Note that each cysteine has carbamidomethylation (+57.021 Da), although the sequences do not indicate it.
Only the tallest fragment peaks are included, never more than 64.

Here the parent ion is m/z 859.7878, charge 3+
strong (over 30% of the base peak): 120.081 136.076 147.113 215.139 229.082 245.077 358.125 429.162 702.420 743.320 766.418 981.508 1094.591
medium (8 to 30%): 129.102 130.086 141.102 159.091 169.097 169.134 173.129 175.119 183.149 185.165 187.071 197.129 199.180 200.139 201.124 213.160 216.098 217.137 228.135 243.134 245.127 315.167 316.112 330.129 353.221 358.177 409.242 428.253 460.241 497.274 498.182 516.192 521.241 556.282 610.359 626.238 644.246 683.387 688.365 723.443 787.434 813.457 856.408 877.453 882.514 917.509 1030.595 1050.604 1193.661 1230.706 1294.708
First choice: (+42.01)-ADEASQVLLGSGLTVLSQPLM(+15.99)YVK
Match probability: 0.99
Modified residues: acetylation on the N-terminus and oxidation on M21
Precursor error: +0.3 ppm
Bond coverage: 15 of 23
Neutral mass: 2576.342 Da
Residues the ladder does not order: A1-D2, L9-L13, S17-Q18, P19-L20, Y22-V23
Fragment ions:
  245.077 DE internal
  358.125 b3
  429.162 b4
  766.418 y6
  743.320 b7
  981.508 y8
  229.082 b2
  215.139 LT internal
  1094.591 y9
  136.076 Imm-Y
  702.420 y6-CH4SO
  147.113 y1
  516.192 b5
  216.098 SQ internal
  316.112 DEA internal
  315.167 SQV internal
  197.129 LT-H2O internal
  129.102 y1-H2O
  917.509 y8-CH4SO
  201.124 TV internal
  1294.708 y11
  1030.595 y9-CH4SO
  228.135 QV internal
  644.246 b6
  498.182 b5-H2O
  856.408 b8
  1193.661 y10
  130.086 y1-NH3
  877.453 y7-NH3
  428.253 SQVL internal
  626.238 b6-H2O
  185.165 VL-CO internal
  213.160 VL internal
  173.129 TV-CO internal
  200.139 QV-CO internal
  409.242 y3
  556.282 y4
  358.177 PLM(+15.99) internal
  330.129 a3
  1230.706 y11-CH4SO
  521.241 PLM(+15.99)Y internal

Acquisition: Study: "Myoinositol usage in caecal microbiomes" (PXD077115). Sampled organism(s): Gallus gallus. Recorded for this sample: material: enrichment culture cell pellet from caecal digesta; treatment: 13C-labelled myo-inositol, 1 mM; dose: 1 mM; time: 8 hour incubation; medium: anaerobic minimal medium, 39 °C. Proteins were subjected to digestion with trypsin. For these measurements the instrument was Q Exactive HF and fragmentation was done by HCD.